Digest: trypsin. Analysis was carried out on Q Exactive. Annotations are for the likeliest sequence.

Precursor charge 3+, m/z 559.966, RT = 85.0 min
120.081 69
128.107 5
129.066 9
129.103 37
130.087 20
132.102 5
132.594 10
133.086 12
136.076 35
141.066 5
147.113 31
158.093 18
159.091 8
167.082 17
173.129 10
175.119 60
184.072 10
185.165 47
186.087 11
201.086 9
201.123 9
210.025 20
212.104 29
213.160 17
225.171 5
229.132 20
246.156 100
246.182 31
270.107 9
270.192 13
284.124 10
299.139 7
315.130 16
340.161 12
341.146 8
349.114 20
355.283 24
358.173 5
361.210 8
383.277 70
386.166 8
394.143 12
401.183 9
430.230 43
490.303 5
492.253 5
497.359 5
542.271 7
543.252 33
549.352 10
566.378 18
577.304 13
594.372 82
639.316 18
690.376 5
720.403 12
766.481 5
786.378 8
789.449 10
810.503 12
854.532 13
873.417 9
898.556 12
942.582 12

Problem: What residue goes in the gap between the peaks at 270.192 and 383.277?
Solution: Observed difference: 113.085. Matching residue: leucine or isoleucine (L/I). Residue mass: 113.084.

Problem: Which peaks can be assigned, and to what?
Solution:
147.113 → y1
246.182 → y2
361.210 → y3
492.253 → y4
639.316 → y5
786.378 → y6
873.417 → y7
270.192 → b2
383.277 → b3
594.372 → b5
129.103 → y1-18
130.087 → y1-17
355.283 → a3
566.378 → a5
394.143 → FMD internal
120.081 → immonium F

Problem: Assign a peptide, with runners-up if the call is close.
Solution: RLIPNPNSFFMDVK, 0.99

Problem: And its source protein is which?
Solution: Ribosomal protein RPS27 (TGVEG_217570, A0A125YVX8), residues 90 to 103; number of other genes with the same peptide: 1.